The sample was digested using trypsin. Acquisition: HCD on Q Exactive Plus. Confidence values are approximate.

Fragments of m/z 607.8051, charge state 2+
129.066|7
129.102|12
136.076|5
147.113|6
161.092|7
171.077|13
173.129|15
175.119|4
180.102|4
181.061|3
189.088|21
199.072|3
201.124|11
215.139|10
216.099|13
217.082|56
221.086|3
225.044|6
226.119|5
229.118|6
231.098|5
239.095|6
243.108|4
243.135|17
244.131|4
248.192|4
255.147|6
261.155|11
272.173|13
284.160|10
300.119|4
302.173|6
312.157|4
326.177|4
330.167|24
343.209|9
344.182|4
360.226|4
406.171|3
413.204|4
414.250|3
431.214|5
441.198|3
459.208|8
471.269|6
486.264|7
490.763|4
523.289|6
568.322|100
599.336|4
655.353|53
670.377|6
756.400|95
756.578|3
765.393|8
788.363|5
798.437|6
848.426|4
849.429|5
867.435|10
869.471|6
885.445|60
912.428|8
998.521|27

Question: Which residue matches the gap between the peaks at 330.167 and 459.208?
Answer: It works out to 129.041, which fits glutamate (E) (residue mass 129.043).

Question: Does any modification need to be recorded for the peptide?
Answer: Nope.

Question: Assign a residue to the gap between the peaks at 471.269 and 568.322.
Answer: The step is 97.053; proline (P) has residue mass 97.053 and matches it.

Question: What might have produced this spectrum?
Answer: TDLETSPGAAPR
Probability: 0.99
Also possible: none in contention

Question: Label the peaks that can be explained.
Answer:
129.066 int. GA
175.119 y1
189.088 a2
199.072 b2-H2O
201.124 int. DL-CO
215.139 int. LE-CO
217.082 b2
226.119 int. PGA
229.118 int. DL
231.098 int. ET
243.135 int. LE
255.147 y2-NH3
272.173 y2
302.173 a3
312.157 b3-H2O
330.167 b3
343.209 y3
344.182 int. LET
414.250 y4
431.214 a4
441.198 b4-H2O
459.208 b4
471.269 y5
490.763 y10-H2O^2+
568.322 y6
655.353 y7
756.400 y8
867.435 y9-H2O
885.445 y9
998.521 y10